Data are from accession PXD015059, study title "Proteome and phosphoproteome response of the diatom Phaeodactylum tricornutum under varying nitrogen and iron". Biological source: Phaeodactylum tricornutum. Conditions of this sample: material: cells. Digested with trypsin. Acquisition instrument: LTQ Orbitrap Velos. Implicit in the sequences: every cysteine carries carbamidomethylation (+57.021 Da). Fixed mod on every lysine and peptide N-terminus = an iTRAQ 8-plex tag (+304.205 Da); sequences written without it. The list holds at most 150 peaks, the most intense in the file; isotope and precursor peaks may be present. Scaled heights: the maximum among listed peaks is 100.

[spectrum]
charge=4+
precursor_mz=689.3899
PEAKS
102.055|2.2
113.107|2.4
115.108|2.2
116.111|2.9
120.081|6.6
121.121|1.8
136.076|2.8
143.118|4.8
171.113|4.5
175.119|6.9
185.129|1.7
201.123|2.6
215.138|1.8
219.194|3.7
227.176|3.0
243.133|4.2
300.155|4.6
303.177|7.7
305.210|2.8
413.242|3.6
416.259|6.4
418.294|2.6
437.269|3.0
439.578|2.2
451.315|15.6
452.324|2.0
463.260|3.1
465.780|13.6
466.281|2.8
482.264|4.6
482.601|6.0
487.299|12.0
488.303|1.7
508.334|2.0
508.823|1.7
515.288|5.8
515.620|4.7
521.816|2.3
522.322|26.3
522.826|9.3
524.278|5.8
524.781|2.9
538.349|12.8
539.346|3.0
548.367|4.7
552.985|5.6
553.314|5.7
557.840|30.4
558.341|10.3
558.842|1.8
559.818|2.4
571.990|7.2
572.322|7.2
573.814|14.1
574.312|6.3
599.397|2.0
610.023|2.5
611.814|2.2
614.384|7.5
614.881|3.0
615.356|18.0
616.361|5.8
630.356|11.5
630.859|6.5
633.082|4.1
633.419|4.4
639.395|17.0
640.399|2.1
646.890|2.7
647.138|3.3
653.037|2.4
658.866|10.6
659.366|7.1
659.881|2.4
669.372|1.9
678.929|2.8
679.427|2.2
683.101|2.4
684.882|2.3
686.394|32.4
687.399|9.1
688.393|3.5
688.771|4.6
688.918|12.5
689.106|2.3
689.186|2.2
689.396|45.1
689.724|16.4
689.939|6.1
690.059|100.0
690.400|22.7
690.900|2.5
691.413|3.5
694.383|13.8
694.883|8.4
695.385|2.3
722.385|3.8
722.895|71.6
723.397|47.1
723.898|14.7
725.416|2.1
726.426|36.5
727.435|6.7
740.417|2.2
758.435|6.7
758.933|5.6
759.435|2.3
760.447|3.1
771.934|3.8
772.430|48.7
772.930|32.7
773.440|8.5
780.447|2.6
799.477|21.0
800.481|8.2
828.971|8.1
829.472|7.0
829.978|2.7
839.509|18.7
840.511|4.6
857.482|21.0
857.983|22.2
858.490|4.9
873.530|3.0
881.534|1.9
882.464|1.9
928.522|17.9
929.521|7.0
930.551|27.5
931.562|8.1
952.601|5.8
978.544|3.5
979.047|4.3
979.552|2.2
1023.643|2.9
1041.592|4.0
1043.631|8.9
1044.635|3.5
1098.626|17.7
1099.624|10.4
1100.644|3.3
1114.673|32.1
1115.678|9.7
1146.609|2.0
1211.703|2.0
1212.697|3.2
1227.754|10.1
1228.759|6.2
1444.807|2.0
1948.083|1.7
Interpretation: RPENM(+15.99)VVIGAGVIGLELAQALQR
How sure: 98%
PTMs: oxidation on M5 | Elemental formula: C113[13C]7H208N35[15N]O35S | Theoretical neutral mass: 2753.5529 Da | Bonds covered: 17 of 22 | Source protein: Mercuric reductase (PHATRDRAFT_16069, B7GBE9) | Location: 215-237 | Organism: Phaeodactylum tricornutum | Residues the ladder does not order: R1-V6
Identified fragments:
mz,ion
102.055,immonium E
113.107,reporter
115.108,reporter
116.111,reporter
121.121,reporter
143.118,int. IG-CO
171.113,int. IG
175.119,y1
185.129,int. LA
215.138,int. LE-CO
243.133,int. LE
300.155,int. GLE
303.177,y2
305.210,tag ion
416.259,y3
487.299,y4
488.303,y4 isotope
524.278,b6^2+
524.781,b6^2+ isotope
573.814,b7^2+
574.312,b7^2+ isotope
615.356,y5
616.361,y5 isotope
630.356,b8^2+
630.859,b8^2+ isotope
646.890,y12-H2O^2+
658.866,b9^2+
659.366,b9^2+ isotope
669.372,y6-NH3
684.882,prec-H2O^4+
686.394,y6
687.399,y6 isotope
689.396,prec^4+
694.383,b10^2+
694.883,b10^2+ isotope
695.385,b10^2+ 2nd isotope
722.895,b11^2+
723.397,b11^2+ isotope
723.898,b11^2+ 2nd isotope
772.430,b12^2+
772.930,b12^2+ isotope
799.477,y7
800.481,y7 isotope
828.971,b13^2+
829.472,b13^2+ isotope
829.978,b13^2+ 2nd isotope
857.482,b14^2+
857.983,b14^2+ isotope
858.490,b14^2+ 2nd isotope
928.522,y8
929.521,y8 isotope
978.544,b16^2+
979.047,b16^2+ isotope
979.552,b16^2+ 2nd isotope
1041.592,y9
1098.626,y10
1099.624,y10 isotope
1146.609,b7
1211.703,y11